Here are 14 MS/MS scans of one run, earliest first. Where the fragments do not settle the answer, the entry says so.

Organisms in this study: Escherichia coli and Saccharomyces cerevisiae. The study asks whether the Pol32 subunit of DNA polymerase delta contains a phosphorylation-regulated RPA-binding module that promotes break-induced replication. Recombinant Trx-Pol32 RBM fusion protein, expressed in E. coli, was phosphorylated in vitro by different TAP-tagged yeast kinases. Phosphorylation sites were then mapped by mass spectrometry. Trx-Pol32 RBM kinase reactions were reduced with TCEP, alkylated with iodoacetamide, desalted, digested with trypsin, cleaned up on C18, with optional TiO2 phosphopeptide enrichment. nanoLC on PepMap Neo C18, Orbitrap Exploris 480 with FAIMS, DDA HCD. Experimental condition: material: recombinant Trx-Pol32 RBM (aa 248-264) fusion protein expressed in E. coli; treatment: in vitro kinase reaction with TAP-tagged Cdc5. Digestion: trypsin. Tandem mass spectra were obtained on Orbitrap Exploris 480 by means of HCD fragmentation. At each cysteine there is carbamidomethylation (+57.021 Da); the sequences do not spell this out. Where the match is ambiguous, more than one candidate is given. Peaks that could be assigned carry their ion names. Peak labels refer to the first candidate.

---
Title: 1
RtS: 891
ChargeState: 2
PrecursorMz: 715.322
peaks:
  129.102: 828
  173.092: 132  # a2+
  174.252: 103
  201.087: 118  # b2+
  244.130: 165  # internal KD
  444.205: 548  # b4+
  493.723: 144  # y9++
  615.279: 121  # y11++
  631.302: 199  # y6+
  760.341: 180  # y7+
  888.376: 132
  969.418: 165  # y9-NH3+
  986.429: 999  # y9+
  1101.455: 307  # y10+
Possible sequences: {"AEKDPEEGGMRPN": 0.90}

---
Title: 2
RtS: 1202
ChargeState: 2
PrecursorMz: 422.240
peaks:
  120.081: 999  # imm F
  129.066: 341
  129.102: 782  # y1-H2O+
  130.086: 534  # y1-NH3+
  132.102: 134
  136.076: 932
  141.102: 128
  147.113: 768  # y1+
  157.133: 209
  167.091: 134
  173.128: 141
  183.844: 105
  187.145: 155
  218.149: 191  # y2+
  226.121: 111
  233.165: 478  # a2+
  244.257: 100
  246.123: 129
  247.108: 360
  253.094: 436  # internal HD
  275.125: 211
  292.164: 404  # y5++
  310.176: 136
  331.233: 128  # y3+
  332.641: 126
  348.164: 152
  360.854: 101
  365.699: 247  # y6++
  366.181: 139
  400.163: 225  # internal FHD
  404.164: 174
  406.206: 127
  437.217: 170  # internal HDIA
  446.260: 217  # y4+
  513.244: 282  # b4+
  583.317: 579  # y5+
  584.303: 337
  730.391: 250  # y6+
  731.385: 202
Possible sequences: {"LFHDIAK": 0.99}

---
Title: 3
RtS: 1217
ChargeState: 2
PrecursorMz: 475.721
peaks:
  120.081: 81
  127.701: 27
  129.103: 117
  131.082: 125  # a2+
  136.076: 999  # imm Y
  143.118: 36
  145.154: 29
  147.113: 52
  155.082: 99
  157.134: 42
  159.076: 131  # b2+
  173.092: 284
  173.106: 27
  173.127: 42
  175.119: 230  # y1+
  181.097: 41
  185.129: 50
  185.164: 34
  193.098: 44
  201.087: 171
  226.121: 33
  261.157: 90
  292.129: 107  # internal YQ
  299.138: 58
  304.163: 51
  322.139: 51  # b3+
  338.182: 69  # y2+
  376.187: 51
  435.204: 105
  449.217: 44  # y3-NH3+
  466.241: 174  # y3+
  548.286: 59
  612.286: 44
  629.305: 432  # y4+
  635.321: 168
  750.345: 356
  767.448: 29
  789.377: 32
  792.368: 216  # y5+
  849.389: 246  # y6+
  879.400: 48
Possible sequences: {"TGYYQYR": 0.99}

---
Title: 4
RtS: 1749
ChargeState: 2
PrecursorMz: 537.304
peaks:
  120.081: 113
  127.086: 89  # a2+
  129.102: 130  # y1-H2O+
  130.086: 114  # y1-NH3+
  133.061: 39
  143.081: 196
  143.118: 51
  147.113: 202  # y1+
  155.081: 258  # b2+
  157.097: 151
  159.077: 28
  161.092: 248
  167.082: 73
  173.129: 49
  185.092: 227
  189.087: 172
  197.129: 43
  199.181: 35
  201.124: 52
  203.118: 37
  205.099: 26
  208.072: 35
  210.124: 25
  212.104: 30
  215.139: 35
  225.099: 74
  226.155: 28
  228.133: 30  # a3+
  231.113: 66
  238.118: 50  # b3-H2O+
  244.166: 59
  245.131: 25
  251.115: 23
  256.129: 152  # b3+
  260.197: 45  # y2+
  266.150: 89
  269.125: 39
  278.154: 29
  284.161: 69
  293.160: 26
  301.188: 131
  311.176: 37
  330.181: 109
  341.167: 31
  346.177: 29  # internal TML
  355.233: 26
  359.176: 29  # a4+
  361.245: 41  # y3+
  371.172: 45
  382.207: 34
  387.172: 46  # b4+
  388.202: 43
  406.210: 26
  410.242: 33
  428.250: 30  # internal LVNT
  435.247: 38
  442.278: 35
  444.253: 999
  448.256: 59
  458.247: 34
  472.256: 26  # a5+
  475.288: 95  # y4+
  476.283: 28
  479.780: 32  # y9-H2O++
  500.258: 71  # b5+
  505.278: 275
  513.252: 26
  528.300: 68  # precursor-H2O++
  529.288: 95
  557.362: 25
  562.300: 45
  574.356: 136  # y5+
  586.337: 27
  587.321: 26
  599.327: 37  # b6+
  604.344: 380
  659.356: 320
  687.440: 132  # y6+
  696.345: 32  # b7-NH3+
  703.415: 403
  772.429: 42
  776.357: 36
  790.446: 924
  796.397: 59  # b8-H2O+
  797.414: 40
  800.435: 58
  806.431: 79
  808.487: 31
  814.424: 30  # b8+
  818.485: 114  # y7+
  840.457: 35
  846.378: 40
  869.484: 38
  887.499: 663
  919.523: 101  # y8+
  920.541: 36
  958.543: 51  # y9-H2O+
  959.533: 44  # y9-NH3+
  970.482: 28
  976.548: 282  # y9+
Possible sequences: {"PGTMLVNTIK": 0.99}

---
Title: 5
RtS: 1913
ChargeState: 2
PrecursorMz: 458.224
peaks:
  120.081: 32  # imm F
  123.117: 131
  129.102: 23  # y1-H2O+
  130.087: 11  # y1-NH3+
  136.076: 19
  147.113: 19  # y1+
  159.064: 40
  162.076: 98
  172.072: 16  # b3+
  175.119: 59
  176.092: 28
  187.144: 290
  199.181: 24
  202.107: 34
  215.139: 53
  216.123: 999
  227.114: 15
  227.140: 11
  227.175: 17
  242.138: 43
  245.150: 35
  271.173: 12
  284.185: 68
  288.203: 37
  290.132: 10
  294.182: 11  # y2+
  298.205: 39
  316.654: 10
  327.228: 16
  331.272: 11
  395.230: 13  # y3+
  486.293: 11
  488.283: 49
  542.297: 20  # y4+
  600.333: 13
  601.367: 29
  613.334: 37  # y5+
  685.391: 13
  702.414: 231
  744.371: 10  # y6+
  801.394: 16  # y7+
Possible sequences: {"GGGMAFTFK": 0.90}

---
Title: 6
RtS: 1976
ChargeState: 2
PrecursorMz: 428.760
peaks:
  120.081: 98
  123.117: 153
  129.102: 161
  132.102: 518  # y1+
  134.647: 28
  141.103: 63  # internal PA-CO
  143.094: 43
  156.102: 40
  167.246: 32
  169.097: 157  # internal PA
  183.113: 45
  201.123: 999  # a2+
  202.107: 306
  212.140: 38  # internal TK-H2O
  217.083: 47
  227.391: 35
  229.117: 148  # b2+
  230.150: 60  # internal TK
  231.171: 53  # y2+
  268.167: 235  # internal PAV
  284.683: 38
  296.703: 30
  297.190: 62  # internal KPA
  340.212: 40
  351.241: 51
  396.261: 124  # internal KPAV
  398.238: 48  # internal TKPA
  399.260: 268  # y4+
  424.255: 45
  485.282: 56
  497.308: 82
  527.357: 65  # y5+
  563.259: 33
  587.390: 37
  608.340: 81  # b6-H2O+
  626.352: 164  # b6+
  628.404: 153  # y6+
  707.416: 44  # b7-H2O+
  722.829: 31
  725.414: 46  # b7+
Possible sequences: {"DLTKPAVL": 0.98}

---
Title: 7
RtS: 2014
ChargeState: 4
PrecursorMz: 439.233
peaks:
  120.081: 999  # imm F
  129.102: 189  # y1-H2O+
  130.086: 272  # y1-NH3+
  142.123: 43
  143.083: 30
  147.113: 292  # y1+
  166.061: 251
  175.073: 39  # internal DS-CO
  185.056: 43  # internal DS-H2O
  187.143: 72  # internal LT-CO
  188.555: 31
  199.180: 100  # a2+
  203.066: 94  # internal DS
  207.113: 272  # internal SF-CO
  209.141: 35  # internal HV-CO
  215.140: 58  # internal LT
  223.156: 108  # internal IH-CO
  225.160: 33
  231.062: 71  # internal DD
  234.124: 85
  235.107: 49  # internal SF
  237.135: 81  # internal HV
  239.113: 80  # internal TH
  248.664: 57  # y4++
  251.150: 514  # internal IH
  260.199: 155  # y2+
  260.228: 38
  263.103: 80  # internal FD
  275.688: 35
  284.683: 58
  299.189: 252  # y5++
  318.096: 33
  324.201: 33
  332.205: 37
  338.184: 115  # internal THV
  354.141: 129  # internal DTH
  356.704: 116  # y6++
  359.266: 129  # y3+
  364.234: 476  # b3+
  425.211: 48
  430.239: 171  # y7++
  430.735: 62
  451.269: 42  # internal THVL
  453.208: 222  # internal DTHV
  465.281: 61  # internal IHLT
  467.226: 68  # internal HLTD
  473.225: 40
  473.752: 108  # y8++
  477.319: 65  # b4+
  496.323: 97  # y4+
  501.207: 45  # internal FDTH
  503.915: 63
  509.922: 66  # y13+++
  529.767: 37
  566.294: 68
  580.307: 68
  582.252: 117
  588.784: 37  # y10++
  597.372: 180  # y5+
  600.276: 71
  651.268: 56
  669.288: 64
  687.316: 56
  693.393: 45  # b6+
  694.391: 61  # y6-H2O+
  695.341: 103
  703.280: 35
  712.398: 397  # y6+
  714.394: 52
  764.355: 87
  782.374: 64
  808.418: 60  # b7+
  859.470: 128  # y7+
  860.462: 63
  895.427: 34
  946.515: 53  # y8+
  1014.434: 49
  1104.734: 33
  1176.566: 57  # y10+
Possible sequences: {"IIHLTDDSFDTHVLK": 0.75, "something unlisted": 0.25}

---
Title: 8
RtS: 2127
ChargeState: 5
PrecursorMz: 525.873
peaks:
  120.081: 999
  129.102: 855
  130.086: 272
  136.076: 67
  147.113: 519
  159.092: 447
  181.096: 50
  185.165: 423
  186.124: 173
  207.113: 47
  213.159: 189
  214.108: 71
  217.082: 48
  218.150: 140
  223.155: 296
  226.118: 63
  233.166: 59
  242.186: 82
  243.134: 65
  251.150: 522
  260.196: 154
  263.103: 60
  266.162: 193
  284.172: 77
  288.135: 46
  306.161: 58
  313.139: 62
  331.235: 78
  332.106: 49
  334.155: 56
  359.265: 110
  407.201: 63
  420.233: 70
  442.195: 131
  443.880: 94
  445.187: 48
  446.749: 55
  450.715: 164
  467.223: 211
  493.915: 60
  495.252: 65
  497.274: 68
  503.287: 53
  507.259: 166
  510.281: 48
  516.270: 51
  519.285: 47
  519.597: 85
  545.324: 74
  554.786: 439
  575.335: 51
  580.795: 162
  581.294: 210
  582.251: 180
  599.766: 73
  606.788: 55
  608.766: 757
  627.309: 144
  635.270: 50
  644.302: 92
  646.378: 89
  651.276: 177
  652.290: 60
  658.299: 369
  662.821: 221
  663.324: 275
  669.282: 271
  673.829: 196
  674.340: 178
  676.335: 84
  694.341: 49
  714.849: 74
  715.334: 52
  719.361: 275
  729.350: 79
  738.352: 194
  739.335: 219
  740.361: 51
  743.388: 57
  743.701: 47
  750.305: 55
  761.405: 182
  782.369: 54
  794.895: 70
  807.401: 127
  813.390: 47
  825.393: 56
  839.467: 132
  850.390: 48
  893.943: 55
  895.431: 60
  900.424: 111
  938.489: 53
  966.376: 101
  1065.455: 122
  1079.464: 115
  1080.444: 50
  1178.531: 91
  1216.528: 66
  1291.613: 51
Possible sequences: unidentified

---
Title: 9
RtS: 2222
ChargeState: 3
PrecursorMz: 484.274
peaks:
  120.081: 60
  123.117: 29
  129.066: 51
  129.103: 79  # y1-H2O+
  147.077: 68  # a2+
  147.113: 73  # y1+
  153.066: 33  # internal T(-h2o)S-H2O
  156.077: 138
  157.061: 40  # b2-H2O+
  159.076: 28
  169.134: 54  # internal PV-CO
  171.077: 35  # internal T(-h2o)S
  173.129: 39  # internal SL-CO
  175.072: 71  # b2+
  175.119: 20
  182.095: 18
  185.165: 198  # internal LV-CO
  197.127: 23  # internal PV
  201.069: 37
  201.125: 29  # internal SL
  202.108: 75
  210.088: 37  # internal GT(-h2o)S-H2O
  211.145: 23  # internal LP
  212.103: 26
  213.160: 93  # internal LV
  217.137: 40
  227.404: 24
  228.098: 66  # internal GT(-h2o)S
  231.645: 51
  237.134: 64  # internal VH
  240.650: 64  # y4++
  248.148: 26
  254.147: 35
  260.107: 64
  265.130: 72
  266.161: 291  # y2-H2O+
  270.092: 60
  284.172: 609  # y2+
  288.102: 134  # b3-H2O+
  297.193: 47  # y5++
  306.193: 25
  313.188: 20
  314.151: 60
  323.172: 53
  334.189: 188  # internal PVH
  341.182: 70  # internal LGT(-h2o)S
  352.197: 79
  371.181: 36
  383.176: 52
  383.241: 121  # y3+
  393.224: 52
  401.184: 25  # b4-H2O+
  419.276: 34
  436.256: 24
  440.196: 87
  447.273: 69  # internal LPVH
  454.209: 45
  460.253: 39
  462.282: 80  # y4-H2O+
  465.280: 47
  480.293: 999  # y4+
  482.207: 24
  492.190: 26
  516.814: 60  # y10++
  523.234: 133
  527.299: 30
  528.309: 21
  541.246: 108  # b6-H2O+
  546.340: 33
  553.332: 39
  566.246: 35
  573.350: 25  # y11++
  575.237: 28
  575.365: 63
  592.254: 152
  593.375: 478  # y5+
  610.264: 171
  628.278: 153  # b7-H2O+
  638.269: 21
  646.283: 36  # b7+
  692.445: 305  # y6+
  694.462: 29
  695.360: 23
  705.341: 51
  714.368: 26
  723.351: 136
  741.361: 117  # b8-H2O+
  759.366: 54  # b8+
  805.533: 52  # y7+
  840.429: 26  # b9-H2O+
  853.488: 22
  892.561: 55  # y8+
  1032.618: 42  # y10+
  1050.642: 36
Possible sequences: {"SSMLGT(-h2o)SLVLPVHK": 0.70, "S(-h2o)SMLGTSLVLPVHK": 0.05, "SS(-h2o)MLGTSLVLPVHK": 0.05, "something unlisted": 0.20}
The fragments leave the site open.

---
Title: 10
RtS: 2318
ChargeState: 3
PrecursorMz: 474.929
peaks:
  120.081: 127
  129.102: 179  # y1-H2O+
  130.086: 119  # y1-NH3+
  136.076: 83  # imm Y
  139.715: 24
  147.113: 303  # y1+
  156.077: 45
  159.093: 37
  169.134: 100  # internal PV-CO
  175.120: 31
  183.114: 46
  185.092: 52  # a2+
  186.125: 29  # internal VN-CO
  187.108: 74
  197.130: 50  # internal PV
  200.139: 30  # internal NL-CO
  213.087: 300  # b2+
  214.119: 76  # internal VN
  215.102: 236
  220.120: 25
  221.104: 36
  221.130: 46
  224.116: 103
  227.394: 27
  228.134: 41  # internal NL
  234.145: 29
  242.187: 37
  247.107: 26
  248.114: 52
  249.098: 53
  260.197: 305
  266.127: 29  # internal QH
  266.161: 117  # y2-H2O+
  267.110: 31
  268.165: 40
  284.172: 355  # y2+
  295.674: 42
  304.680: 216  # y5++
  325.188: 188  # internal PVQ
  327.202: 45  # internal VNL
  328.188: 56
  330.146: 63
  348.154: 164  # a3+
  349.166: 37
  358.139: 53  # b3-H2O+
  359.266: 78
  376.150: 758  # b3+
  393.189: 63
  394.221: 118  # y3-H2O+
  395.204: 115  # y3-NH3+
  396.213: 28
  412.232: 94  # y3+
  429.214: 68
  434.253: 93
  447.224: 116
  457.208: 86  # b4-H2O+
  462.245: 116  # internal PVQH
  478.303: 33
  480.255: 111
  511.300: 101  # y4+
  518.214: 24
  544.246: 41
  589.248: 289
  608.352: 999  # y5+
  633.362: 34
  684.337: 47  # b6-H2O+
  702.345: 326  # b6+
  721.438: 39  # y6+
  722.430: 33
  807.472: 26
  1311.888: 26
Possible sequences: {"(+26)-EGYVNLLPVQHK": 0.90}

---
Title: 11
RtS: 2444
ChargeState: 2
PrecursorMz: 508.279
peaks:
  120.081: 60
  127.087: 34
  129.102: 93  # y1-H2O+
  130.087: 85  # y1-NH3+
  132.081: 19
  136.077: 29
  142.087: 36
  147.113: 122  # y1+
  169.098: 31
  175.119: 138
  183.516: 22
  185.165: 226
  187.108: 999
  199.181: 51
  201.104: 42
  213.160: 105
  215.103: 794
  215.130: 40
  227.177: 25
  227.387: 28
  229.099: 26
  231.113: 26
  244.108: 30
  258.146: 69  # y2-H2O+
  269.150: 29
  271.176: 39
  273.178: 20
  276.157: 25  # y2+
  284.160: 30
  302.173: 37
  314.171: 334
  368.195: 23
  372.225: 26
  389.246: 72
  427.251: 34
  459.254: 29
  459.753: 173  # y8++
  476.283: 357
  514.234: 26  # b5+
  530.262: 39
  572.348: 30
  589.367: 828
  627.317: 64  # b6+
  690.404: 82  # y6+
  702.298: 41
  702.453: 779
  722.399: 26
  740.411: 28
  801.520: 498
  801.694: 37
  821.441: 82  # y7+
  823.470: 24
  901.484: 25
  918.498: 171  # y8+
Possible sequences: {"PPMSTLLEK": 0.90}

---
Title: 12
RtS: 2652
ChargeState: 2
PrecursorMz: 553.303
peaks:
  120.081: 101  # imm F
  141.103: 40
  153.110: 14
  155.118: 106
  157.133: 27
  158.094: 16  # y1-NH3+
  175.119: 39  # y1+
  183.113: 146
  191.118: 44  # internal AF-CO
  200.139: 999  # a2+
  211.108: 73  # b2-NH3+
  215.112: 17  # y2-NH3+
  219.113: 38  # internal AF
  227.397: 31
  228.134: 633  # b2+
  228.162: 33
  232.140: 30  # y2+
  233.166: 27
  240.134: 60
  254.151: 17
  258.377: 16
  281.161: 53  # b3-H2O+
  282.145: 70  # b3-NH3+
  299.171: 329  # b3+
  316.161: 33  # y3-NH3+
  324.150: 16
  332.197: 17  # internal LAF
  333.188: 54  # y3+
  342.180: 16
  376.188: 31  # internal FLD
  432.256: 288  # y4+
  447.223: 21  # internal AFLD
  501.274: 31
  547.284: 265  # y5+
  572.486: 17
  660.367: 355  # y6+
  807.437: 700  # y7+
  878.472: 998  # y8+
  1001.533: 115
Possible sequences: {"NLAFLDVTGR": 0.99}

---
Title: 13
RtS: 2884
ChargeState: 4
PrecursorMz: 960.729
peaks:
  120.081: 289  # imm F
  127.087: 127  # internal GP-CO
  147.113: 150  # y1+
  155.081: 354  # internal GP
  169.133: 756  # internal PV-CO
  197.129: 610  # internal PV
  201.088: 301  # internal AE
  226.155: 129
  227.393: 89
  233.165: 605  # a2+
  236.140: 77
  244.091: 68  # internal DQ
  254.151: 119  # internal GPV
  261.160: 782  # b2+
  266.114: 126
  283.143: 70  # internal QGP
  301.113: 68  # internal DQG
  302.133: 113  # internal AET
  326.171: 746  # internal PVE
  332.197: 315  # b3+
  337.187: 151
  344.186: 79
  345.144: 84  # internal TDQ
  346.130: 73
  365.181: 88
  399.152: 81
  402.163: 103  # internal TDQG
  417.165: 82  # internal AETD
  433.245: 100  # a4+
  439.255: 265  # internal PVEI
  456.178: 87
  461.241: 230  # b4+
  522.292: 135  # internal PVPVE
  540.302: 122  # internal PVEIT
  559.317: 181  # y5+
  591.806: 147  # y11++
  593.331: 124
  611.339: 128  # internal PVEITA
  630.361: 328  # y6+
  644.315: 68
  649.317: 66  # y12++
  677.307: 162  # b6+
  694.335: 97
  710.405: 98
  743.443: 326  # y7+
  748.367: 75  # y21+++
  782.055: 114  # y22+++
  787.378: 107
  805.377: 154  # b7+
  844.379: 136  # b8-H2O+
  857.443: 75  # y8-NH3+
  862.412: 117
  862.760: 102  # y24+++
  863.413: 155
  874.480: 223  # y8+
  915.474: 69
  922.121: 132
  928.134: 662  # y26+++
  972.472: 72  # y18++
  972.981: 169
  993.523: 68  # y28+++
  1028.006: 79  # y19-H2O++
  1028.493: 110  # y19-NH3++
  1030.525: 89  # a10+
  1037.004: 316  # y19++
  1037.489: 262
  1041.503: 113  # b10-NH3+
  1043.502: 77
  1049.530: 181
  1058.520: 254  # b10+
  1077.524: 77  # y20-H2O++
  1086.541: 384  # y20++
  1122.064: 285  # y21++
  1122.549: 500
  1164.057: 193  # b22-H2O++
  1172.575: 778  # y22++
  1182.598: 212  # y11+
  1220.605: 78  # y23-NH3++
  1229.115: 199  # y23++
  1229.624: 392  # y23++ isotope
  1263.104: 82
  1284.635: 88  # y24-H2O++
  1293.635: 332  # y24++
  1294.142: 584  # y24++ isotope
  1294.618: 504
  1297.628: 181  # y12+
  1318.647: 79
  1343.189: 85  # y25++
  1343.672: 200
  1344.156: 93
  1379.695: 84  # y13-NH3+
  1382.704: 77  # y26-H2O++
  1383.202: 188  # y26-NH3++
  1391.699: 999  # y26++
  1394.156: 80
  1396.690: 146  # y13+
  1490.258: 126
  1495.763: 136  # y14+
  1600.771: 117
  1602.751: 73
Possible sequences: {"FLAETDQGPVPVEITAVED(-h2o)DHVVVDGNHMLAGQNLK": 0.40, "FLAETDQGPVPVEITAVEDD(-h2o)HVVVDGNHMLAGQNLK": 0.40, "something unlisted": 0.20}
The fragments leave the site open.

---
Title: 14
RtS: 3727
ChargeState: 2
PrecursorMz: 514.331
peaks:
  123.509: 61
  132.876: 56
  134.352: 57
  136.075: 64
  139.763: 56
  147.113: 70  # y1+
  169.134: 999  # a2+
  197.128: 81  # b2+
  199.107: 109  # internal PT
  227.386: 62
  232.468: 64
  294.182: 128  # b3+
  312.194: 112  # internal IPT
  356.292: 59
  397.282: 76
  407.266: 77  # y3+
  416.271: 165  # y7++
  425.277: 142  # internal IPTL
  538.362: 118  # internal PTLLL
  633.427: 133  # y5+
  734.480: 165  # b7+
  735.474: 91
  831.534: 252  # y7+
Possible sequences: {"(+26)-GIPTLLLFK": 0.85, "something unlisted": 0.15}